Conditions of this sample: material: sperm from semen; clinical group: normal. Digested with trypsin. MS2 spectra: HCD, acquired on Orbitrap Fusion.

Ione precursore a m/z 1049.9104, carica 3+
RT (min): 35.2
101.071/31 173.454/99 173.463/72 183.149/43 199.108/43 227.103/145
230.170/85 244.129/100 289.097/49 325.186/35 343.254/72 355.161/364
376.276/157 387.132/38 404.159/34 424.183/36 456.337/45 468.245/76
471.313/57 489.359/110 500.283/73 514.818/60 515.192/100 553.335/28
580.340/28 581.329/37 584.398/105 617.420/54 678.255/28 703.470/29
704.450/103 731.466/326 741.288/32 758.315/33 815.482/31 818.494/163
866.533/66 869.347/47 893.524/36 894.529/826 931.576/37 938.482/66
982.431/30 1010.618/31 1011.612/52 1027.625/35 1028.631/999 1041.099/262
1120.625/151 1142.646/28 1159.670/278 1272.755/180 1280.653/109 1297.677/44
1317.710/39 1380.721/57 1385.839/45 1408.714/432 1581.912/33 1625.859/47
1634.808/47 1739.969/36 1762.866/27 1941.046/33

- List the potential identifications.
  {"(+229.16)-LQLFYPEC(+57.02)QPEQILMPINSQLK(+229.16)": "90%"}

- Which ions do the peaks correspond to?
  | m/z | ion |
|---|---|
| 101.071 | imm(Q) |
| 199.108 | internal-PE-CO |
| 227.103 | internal-PE |
| 230.170 | intact tag |
| 289.097 | internal-C(+57.02)Q |
| 325.186 | internal-PIN |
| 343.254 | b1 |
| 355.161 | internal-QPE |
| 376.276 | y1 |
| 387.132 | internal-PEC(+57.02) |
| 468.245 | internal-PEQI |
| 471.313 | b2 |
| 489.359 | y2 |
| 514.818 | y7 2+ |
| 515.192 | internal-PEC(+57.02)Q |
| 580.340 | y8 2+ |
| 581.329 | internal-PEQIL |
| 584.398 | b3 |
| 617.420 | y3 |
| 703.470 | a4 |
| 704.450 | y4 |
| 731.466 | b4 |
| 741.288 | internal-PEC(+57.02)QPE |
| 818.494 | y5 |
| 866.533 | a5 |
| 894.529 | b5 |
| 931.576 | y6 |
| 1010.618 | y7-H2O |
| 1011.612 | y7-NH3 |
| 1028.631 | y7 |
| 1120.625 | b7 |
| 1142.646 | y8-NH3 |
| 1159.670 | y8 |
| 1272.755 | y9 |
| 1280.653 | b8 |
| 1380.721 | a9 |
| 1385.839 | y10 |
| 1408.714 | b9 |
| 1634.808 | b11 |
| 1762.866 | b12 |

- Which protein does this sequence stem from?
  Nuclear pore membrane glycoprotein 210-like (NUP210L, Q5VU65), residues 1290 to 1311.